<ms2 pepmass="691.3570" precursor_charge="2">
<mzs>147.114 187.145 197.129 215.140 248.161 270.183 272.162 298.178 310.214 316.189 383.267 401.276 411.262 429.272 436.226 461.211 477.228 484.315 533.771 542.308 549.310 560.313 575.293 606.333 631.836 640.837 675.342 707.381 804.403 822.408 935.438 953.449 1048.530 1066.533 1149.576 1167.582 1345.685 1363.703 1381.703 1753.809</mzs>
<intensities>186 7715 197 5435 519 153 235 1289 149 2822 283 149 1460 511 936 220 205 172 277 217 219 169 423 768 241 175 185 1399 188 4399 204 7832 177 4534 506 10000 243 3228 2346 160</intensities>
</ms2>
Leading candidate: TLTLMDTGIGMTK [99%]
Molecular formula: C58H104N14O20S2
Mass error: +0.1 ppm
Intensity explained: 89%
Bond coverage: 11 of 12
Measured neutral mass: 1380.699 Da
Annotation: 147.11 is y1 | 187.15 is a2 | 197.13 is b2-H2O | 215.14 is b2 | 248.16 is y2 | 272.16 is internal TGI | 298.18 is b3-H2O | 316.19 is b3 | 401.28 is a4 | 411.26 is b4-H2O | 429.27 is b4 | 436.23 is y4 | 461.21 is internal TLMD | 477.23 is y9^2+ | 533.77 is y10^2+ | 542.31 is b5-H2O | 549.31 is y5 | 560.31 is b5 | 575.29 is y11-H2O^2+ | 606.33 is y6 | 631.84 is y12-H2O^2+ | 640.84 is y12^2+ | 675.34 is b6 | 707.38 is y7 | 804.40 is y8-H2O | 822.41 is y8 | 935.44 is y9-H2O | 953.45 is y9 | 1048.53 is y10-H2O | 1066.53 is y10 | 1149.58 is y11-H2O | 1167.58 is y11

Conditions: Organism(s): Diplonema papillatum. Sample details: strain: ATCC 50162; material: cells; medium: ocean salt medium with 1% horse serum and 0.04% yeast extract; time: late exponential phase. Enzyme: trypsin. MS used: LTQ Orbitrap Elite. Note that fragments of known charge are reported as if singly charged.